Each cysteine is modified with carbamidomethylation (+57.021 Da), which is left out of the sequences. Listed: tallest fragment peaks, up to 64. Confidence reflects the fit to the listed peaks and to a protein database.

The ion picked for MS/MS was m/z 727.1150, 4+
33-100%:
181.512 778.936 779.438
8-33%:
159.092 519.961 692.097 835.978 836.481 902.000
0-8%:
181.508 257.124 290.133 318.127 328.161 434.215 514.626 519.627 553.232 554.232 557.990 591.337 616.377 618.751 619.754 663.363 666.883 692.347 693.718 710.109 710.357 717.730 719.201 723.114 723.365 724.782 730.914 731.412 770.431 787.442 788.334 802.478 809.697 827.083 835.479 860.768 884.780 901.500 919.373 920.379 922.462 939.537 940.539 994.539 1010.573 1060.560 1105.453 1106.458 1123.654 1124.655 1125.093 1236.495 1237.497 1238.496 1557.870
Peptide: AAGGATCAQMWMIPGAHALAHSVGVTALR
Probability: 90%
Modified residues: only the fixed ones | Chemical formula: C125H201N39O35S3 | Calculated monoisotopic mass: 2904.4309 Da | Intensity explained: 33% | Bonds covered: 12 of 28 | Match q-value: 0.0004 | Protein: Uncharacterized protein (CHLRE_17g728650v5, A0A2K3CQT7) | Location: 399-427 | Order not shown by the fragments: A1-G4, T6-Q9, P14-A18, S22-V23, G24-R29
Fragment annotation:
159.092 immonium W
257.124 b4
328.161 b5
434.215 internal-PGAHA
519.627 y16+++
616.377 y6
778.936 y16++
788.334 b9
802.478 y8
835.479 y17++
835.978 y17++ isotope
836.481 y17++ 2nd isotope
919.373 b10
939.537 y9
940.539 y9 isotope
1010.573 y10
1105.453 b11
1106.458 b11 isotope
1123.654 y11
1124.655 y11 isotope
1236.495 b12
1237.497 b12 isotope

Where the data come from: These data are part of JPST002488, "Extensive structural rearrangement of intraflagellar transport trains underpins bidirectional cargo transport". Species of origin: Chlamydomonas reinhardtii. Sample conditions: strain: CC-4422 (dhc1b-3, mt+); genotype: dhc1b-3 temperature-sensitive dynein-2 heavy chain mutant; material: cilia; treatment: 34 °C for 10 hours, in situ DSSO cross-linking; medium: Tris-acetate-phosphate (TAP); extract: DSSO cross-linked peptides, size exclusion chromatography fraction; fraction: SEC A4. Proteins were digested with trypsin. Spectrometer: Orbitrap Eclipse.